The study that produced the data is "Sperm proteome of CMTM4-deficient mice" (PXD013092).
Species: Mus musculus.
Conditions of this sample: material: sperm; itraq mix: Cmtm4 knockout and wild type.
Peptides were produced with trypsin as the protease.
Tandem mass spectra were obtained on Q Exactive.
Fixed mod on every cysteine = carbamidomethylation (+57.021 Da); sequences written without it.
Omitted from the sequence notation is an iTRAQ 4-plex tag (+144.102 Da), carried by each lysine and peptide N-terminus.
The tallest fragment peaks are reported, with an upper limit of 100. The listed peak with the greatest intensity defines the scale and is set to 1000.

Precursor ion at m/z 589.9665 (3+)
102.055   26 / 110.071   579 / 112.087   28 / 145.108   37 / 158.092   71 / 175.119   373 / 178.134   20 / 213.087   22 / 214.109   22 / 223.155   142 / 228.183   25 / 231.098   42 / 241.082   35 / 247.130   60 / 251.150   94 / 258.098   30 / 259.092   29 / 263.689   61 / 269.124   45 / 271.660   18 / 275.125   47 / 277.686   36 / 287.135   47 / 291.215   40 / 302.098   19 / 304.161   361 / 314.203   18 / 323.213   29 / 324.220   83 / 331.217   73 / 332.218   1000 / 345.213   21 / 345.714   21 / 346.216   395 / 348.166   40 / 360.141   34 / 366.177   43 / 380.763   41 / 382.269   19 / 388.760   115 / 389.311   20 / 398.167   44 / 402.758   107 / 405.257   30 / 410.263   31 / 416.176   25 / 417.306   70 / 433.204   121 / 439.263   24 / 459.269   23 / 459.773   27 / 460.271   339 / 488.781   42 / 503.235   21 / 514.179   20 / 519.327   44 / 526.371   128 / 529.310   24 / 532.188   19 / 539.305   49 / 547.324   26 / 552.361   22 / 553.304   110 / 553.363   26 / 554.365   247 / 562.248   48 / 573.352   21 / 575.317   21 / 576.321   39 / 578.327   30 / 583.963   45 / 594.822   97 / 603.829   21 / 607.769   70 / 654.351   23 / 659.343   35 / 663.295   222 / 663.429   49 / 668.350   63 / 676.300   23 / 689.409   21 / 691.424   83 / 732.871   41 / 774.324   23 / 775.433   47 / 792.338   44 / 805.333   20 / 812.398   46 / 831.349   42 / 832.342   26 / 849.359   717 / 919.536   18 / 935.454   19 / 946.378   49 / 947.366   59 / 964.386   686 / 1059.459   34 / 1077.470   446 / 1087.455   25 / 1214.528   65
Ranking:
#1 KHHLDGETEEER (0.99)
Formula: C68[13C]6H118N22[15N]2O26 | Calculated monoisotopic mass: 1766.8791 Da | Bonds covered: 11 of 11 | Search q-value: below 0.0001 | From protein: Glutathione S-transferase Mu 1 (Gstm1, P10649) | Species: Mus musculus | Precursor neutral mass: 1766.878 Da | Residues whose order the peaks leave open: none
Identified fragments: 849.359 y7 | 964.386 y8 | 110.071 immonium H | 1077.470 y9 | 346.216 b3++ | 175.119 y1 | 304.161 y2 | 460.271 b5++ | 554.365 b2 | 663.295 y5 | 223.155 int. HL-CO | 526.371 a2 | 433.204 y3 | 553.304 b7++ | 402.758 b4++ | 594.822 b8-H2O++ | 251.150 int. HL | 691.424 b3 | 158.092 y1-NH3 | 607.769 y10++ | 417.306 b1 | 1214.528 y10 | 668.350 b9++ | 247.130 int. HH-CO | 947.366 y8-NH3 | 663.429 a3 | 946.378 y8-H2O | 562.248 y4 | 275.125 int. HH | 287.135 y2-NH3 | 583.963 precursor-H2O+++ | 792.338 y6 | 366.177 int. HLD | 231.098 int. ET | 488.781 b6++ | 831.349 y7-H2O | 732.871 b10++ | 145.108 whole tag | 277.686 b2++ | 241.082 int. EE-H2O | 659.343 b9-H2O++ | 1059.459 y9-H2O | 360.141 int. ETE | 259.092 int. EE | 112.087 immonium R-NH3 | 102.055 immonium E | 416.176 y3-NH3 | 774.324 y6-H2O | 676.300 y11++ | 213.087 int. ET-H2O | 503.235 int. HHLD | 603.829 b8++ | 389.311 a1 | 302.098 int. DGE | 919.536 b5